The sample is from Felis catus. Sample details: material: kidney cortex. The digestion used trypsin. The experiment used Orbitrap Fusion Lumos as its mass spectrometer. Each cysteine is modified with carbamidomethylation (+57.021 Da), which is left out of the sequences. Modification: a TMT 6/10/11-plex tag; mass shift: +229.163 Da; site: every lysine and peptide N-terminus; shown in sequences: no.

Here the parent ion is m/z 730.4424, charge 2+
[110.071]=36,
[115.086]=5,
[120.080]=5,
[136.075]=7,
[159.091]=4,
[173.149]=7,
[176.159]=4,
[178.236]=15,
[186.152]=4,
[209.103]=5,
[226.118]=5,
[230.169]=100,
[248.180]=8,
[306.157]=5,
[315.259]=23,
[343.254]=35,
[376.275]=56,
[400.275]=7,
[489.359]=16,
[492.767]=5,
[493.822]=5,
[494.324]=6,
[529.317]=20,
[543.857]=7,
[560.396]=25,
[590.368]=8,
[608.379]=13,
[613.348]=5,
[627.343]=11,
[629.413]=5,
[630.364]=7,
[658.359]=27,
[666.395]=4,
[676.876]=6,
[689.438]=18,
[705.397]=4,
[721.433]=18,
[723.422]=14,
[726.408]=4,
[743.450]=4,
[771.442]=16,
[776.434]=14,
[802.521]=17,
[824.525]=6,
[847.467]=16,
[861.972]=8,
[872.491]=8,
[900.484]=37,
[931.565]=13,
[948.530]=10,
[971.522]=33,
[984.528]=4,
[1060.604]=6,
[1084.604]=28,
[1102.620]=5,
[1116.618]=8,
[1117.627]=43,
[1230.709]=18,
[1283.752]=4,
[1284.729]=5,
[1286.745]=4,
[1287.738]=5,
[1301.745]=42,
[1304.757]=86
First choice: GELELEALK
Certainty: 0.50
Also possible: GELELAELK, 0.20
Measured neutral mass: 1458.870 Da
Peak assignments (best match): tag ion = 230.17; y1 = 376.28; b6 = 900.48; b7 = 971.52; b8 = 1084.60; b4 = 658.36; y3 = 560.40; b3 = 529.32; y4 = 689.44; p-H2O^2+ = 721.43; y5 = 802.52; y2 = 489.36; b5 = 771.44; y6 = 931.57; a6 = 872.49; a4 = 630.36; a5 = 743.45